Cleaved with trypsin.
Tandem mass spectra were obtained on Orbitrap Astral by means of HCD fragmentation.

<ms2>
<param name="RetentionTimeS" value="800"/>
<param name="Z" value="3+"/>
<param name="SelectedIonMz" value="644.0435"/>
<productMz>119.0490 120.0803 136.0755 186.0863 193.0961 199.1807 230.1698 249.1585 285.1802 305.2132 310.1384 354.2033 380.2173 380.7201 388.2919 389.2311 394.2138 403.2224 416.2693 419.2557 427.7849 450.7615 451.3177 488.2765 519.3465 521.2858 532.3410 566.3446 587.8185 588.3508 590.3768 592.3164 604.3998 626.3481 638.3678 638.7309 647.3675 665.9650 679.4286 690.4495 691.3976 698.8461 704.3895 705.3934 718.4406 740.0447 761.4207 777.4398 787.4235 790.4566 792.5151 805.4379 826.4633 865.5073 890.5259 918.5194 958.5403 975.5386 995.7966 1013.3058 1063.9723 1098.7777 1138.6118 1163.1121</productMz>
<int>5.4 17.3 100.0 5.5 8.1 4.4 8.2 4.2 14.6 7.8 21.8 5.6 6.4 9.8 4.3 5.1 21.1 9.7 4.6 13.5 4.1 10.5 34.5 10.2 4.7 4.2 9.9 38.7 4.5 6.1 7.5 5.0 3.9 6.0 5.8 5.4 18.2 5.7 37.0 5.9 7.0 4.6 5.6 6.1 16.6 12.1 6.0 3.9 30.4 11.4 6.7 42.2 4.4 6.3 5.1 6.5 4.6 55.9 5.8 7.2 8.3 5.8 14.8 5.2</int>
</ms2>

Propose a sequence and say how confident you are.
[TMTpro]-NLDGTLGYLLDK[TMTpro]
Reliability: almost certain
Lower-ranked matches: none

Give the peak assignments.
immonium Y	136.08
intact tag	305.21
b1	419.26
y1	451.32
b2	532.34
y2	566.34
precursor-NH3+++	638.37
b3	647.37
y3	679.43
b4	704.39
a5	777.44
b5-H2O	787.42
y4	792.52
b5	805.44
a6	890.53
b6	918.52
b7	975.54
b8	1138.61

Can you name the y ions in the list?
y1, y2, y3 and y4.

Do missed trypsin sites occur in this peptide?
None.

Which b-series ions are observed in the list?
b1, b2, b3, b4, b5, b6, b7 and b8.

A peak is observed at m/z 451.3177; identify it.
m/z 451.3177 is y1: the last residue (K), charge 1+.